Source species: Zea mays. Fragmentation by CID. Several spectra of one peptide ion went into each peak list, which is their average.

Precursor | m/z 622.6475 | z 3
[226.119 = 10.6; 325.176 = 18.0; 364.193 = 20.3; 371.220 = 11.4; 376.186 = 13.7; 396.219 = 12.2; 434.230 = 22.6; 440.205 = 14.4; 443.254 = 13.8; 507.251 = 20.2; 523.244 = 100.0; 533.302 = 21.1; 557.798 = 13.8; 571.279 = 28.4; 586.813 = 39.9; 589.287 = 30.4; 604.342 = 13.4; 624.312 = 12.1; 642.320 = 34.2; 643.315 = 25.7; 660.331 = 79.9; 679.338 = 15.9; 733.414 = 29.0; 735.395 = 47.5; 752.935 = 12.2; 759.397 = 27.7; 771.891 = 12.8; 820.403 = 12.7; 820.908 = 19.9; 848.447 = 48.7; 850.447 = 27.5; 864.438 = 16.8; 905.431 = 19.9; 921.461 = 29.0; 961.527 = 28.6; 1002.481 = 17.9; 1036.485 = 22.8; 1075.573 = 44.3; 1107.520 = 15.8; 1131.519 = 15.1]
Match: EPPPPAAVADGELVFDNK (0.99)
Mods: none | Formula: C84H128N20O28 | Calculated mass: 1864.9207 Da | Explained intensity: 57% | Cleavages seen: 10 of 17 | Order not fixed by the main ion series: E1-P2, P4-A6, L13-V14, F15-K18
Assigned peaks: y4 (523.244); b7 (660.331); y6 (735.395); b7-H2O (642.320); b6 (589.287); y8 (921.461); b6-H2O (571.279); b8 (759.397); b7-H2O 13C (643.315); y9 (1036.485); int PPPAA (434.230); int PPPAAV (533.302); y16++ 13C (820.908); b11 (1002.481); y7 (864.438); y10 (1107.520); b12 (1131.519); y15++ (771.891); y16++ (820.403)